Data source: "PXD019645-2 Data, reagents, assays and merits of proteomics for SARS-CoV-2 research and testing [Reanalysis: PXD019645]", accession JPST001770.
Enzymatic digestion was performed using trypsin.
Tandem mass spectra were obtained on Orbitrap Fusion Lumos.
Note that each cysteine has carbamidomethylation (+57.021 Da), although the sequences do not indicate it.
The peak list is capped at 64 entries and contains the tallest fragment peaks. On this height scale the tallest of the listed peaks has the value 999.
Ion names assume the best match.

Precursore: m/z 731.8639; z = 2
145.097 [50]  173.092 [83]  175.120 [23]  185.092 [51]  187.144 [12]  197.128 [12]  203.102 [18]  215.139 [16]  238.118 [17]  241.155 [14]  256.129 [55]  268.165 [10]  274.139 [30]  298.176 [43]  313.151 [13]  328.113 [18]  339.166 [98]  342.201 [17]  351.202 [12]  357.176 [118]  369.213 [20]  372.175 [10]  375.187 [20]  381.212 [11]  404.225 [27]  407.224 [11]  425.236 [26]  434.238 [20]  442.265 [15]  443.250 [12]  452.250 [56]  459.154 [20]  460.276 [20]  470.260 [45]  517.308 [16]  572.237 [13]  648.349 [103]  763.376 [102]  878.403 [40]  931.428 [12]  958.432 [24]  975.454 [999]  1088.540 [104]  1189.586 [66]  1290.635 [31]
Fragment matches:
y1 +R	175.120
y3 +TQ	404.225
y4 +I	517.308
y5 +M	648.349
y6 +D	763.376
y7 +D	878.403
y8 +P	975.454
y9 +L	1088.540
y10 +T	1189.586
y11 +T	1290.635
b2 +TA	173.092
b3 +T	274.139
b4 +T	375.187
y8-NH3	958.432
b3-H2O	256.129
b4-H2O	357.176
b5-H2O	470.260
a2	145.097
int TT-H2O	185.092
int TL-CO	187.144
int TL-H2O	197.128
int TT	203.102
int TL	215.139
int PDD	328.113
int PDDM	459.154
int PDDMI	572.237
Candidates, best first:
1) TATTLPDDMITQR, probability 0.99
Chemical formula: C60H103N17O23S | Theoretical neutral mass: 1461.7133 Da | Precursor mass error: -0.1 ppm | Share of listed intensity explained: 83% | Precursor neutral mass: 1461.713 Da